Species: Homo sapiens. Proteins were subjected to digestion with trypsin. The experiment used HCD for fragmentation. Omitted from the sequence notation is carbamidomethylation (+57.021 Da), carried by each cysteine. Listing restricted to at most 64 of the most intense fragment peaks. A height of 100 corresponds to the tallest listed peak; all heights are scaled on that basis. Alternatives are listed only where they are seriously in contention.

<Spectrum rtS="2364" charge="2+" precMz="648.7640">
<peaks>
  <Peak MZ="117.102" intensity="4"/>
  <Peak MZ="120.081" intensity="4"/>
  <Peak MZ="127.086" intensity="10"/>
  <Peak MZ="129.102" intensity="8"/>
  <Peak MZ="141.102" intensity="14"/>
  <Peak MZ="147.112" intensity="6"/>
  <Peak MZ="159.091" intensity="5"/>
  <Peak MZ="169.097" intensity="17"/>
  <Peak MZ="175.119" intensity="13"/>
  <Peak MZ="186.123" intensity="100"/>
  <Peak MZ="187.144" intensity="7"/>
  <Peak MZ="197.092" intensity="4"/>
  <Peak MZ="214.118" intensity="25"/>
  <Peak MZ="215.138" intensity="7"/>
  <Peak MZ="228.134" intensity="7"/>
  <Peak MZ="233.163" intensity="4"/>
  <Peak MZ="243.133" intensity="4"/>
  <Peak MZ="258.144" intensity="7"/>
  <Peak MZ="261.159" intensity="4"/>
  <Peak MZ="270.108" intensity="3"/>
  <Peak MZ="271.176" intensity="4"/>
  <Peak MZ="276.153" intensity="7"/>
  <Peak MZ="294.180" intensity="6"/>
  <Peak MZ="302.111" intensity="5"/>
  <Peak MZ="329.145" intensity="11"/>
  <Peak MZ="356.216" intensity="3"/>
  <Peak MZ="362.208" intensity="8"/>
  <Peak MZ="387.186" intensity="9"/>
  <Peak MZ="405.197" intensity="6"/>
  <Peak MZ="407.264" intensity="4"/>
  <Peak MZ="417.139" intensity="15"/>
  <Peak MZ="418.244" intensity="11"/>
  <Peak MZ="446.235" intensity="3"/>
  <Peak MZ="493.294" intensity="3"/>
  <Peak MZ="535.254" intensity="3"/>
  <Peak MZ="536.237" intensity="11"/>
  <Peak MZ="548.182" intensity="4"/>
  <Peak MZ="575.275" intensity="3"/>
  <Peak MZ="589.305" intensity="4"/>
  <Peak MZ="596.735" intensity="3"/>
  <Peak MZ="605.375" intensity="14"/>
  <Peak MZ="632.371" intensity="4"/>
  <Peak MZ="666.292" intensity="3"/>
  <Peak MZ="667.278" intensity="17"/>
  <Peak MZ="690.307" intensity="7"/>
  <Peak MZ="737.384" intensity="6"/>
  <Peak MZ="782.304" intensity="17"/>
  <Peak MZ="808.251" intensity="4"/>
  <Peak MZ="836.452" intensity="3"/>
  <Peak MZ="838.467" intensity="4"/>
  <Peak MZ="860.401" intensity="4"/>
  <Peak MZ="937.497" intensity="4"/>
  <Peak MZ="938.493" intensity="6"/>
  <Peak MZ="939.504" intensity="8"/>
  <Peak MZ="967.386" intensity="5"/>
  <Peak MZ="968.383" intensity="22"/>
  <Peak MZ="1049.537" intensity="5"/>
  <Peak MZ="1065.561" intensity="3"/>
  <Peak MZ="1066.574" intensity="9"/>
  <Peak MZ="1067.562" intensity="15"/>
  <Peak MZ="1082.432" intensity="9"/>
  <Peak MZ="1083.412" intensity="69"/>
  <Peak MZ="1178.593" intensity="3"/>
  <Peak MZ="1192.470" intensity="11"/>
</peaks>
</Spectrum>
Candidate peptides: {"NVDWDMMEQ(deam)K": "99%"}
Modified residues: deamidation on Q9 | Elemental formula: C54H81N13O20S2 | Bond coverage: 8 of 9 | Source protein: Protein kinase C iota type (PRKCI, P41743) | Taxon: Homo sapiens | Residues whose order the peaks leave open: N1-V2
Ion assignments: y1-H2O (129.102) | y1 (147.112) | imm(W) (159.091) | a2 (186.123) | b2-NH3 (197.092) | b2 (214.118) | y2-H2O (258.144) | y2 (276.153) | int. DW (302.111) | b3 (329.145) | y3-H2O (387.186) | y3 (405.197) | int. DWD (417.139) | y4 (536.237) | int. DWDM (548.182) | y5 (667.278) | y6 (782.304) | y7 (968.383) | y8 (1083.412)